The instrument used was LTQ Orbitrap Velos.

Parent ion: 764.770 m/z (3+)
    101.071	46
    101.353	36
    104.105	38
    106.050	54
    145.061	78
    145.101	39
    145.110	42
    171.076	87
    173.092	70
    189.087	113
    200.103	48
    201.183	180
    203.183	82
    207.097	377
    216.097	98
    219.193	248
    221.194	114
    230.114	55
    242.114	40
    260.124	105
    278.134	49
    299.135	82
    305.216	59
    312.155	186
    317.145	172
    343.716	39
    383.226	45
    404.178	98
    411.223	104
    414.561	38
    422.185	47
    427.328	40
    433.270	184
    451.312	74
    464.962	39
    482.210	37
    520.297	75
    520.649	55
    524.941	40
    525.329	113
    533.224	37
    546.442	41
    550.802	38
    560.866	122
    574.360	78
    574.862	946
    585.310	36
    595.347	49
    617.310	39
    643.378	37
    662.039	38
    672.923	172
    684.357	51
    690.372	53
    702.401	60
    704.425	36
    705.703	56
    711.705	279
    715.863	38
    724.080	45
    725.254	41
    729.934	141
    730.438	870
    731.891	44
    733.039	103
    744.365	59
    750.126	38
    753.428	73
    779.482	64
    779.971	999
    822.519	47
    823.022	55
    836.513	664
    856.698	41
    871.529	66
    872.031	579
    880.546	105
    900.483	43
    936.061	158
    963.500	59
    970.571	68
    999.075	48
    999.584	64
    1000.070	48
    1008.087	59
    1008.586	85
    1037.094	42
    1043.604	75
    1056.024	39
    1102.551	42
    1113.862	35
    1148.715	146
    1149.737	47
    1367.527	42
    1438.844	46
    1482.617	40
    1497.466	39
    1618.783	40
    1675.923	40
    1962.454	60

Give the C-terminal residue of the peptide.
Serine [S].

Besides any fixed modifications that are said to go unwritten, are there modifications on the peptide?
Yes, namely an iTRAQ 8-plex tag on the N-terminus and an iTRAQ 8-plex tag on K4.

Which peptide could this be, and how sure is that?
(itraq8)-QSPK(itraq8)VPVDVLAQSGATS
Confidence: confident

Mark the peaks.
101.071 [imm(Q)], 106.050 [y1], 145.061 [internal SG], 173.092 [internal AT], 189.087 [y2-H2O], 200.103 [internal AQ], 207.097 [y2], 216.097 [internal QS], 230.114 [internal GAT], 260.124 [y3-H2O], 278.134 [y3], 305.216 [intact tag], 312.155 [internal PVD], 317.145 [y4-H2O], 404.178 [y5-H2O], 411.223 [internal VPVD], 422.185 [y5], 433.270 [b1], 520.297 [b2], 525.329 [b4++], 574.862 [b5++], 595.347 [internal PVDVLA], 672.923 [b7++], 730.438 [b8++], 779.971 [b9++], 836.513 [b10++], 872.031 [b11++], 936.061 [b12++], 970.571 [b13-H2O++], 999.075 [b14-H2O++], 999.584 [b14-H2O++ isotope], 1000.070 [b14-H2O++ 2nd isotope], 1008.087 [b14++], 1008.586 [b14++ isotope], 1043.604 [b15++], 1148.715 [b5], 1149.737 [b5 isotope]

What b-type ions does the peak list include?
b1, b2, b4, b5, b7, b8, b9, b10, b11, b12, b14 and b15.

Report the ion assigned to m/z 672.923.
m/z: 672.923 | Ion: b7++ | Description: the first 7 residues (QSPKVPV), charge 2+

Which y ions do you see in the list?
y1, y2, y3 and y5.